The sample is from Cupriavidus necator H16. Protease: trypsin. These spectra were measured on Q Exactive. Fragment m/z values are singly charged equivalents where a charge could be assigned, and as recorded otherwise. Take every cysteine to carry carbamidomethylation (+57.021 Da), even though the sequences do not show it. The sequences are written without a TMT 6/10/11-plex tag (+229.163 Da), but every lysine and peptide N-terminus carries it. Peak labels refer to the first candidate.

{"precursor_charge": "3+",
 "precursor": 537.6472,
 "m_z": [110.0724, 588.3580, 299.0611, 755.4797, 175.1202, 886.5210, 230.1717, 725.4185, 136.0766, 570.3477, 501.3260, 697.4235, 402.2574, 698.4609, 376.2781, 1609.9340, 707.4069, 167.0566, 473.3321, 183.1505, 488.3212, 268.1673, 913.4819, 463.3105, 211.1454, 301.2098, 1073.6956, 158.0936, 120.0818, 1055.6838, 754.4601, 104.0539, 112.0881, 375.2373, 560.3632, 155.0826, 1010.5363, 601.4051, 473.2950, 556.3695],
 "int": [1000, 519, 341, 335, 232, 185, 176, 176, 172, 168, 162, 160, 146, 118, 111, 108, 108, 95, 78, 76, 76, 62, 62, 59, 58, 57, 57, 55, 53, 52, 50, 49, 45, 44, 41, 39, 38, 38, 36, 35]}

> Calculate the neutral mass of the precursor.
Using (m/z − 1.00728) × 3, the mass is 1609.920 Da.

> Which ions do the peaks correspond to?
[(175.12, "y1 +R"), (375.24, "y3 +LS"), (488.32, "y4 +L"), (601.41, "y5 +L"), (698.46, "y6 +P"), (755.48, "y7 +G"), (886.52, "y8 +M"), (301.21, "b1 +A"), (402.26, "b2 +T"), (501.33, "b3 +V"), (588.36, "b4 +S"), (725.42, "b5 +H"), (913.48, "b7 +MG"), (1010.54, "b8 +P"), (158.09, "y1-NH3"), (570.35, "b4-H2O"), (707.41, "b5-H2O"), (473.33, "a3"), (560.36, "a4"), (697.42, "a5"), (155.08, "GP internal"), (183.15, "PL-CO internal"), (211.15, "PL internal"), (268.17, "GPL internal"), (104.05, "imm M"), (110.07, "imm H"), (112.09, "imm R-NH3"), (230.17, "intact tag")]

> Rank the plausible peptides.
ATVSHMGPLLLSR
Probability correct: 99%

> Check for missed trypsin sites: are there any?
It has none.

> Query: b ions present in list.
b1, b2, b3, b4, b5, b7 and b8.